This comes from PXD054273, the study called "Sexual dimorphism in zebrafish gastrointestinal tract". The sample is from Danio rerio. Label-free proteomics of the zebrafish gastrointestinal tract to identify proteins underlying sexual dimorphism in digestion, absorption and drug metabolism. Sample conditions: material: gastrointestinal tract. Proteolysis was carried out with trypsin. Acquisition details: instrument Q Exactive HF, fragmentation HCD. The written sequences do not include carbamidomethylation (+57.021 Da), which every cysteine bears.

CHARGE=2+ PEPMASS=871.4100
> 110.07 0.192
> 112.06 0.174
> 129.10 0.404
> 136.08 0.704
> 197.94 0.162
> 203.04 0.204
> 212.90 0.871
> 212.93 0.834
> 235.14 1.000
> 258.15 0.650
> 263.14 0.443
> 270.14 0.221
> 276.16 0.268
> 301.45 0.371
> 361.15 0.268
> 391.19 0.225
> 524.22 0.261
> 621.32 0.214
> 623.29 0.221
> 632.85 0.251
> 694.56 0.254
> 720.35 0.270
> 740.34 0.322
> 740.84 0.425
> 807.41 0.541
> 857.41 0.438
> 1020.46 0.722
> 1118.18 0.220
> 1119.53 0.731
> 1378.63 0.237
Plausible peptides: {"VYTCVVYHESIDEK": "99%"}
Theoretical neutral mass: 1740.8029 Da | Error: +1.5 ppm | From protein: Ig mu chain C region membrane-bound form isoform X1 (ighd, A0AC58J2Q5) | Protein positions: 546-559 | Neutral mass: 1740.805 Da
Marked peaks:
- y2 +EK, 276.16
- y6, 720.35
- y7 +H, 857.41
- y8 +Y, 1020.46
- y9 +V, 1119.53
- y11 +CV, 1378.63
- y12^2+ +T, 740.34
- b2 +VY, 263.14
- b4 +TC, 524.22
- b5 +V, 623.29
- y1-18, 129.10
- y2-18, 258.15
- a2, 235.14
- TCV internal, 361.15
- Imm-H, 110.07
- Imm-Y, 136.08
- y12^2+ isotope, 740.84